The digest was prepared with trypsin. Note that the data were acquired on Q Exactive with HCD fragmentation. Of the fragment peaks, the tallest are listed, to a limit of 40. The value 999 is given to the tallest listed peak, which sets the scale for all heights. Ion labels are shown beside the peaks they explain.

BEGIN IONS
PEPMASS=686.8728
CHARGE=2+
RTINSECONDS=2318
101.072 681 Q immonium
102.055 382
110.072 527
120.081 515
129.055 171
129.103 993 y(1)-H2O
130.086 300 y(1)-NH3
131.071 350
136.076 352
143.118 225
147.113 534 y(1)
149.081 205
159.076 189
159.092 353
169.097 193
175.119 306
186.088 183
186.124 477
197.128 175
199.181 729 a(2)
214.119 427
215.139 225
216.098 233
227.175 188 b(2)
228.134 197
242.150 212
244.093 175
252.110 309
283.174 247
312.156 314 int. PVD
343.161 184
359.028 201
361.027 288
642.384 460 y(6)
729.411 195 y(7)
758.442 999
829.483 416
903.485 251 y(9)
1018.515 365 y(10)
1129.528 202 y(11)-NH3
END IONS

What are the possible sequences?
LLQDSSSPVDLAK (high, 99%)

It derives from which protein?
Nuclear receptor coactivator 2 (NCOA2, Q15596), residues 693 to 705.